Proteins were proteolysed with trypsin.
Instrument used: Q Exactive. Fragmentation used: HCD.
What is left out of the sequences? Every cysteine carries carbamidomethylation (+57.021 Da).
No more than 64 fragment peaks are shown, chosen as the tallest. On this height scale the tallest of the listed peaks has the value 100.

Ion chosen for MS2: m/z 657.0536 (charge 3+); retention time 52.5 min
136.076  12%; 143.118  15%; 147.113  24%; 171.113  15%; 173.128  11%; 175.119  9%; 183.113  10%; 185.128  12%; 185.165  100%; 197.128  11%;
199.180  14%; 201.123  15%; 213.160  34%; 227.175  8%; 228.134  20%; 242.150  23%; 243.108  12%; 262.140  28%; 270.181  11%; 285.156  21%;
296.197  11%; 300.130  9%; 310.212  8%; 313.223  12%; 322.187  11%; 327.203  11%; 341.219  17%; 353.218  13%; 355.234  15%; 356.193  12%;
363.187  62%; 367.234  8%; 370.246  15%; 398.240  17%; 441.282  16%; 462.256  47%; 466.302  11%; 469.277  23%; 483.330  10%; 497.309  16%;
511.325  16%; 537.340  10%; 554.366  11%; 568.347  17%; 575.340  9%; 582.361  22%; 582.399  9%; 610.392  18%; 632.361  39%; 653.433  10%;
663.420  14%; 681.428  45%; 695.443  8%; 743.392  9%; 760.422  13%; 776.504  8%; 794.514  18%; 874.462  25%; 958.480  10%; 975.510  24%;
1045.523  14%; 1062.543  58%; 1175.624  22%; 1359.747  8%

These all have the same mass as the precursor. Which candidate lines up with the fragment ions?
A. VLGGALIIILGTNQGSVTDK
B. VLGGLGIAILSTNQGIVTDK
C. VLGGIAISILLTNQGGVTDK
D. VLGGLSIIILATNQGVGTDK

It's B: VLGGLGIAILSTNQGIVTDK. b and y ions with a match: 9 for A, 19 for B, 8 for C and 6 for D.

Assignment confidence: 99%
Identified fragments:
  143.12 internal-LG-CO
  147.11 y1
  171.11 internal-LG
  173.13 internal-LS-CO
  183.11 internal-LS-H2O
  185.13 internal-IA
  185.17 a2
  199.18 internal-IL-CO
  201.12 internal-LS
  213.16 b2
  227.18 internal-IL
  228.13 internal-LGG
  242.15 internal-GIA
  243.11 internal-NQ
  262.14 y2
  270.18 b3
  285.16 internal-GGLG
  300.13 internal-NQG
  327.20 b4
  341.22 internal-LGGL
  355.23 internal-LGIA
  363.19 y3
  398.24 internal-QGIV
  462.26 y4
  497.31 b6
  575.34 y5
  582.40 a7
  610.39 b7
  632.36 y6
  653.43 a8
  663.42 b8-H2O
  681.43 b8
  743.39 y7-NH3
  760.42 y7
  776.50 b9-H2O
  794.51 b9
  874.46 y8
  958.48 y9-NH3
  975.51 y9
  1045.52 y10-NH3
  1062.54 y10
  1175.62 y11
  1359.75 y13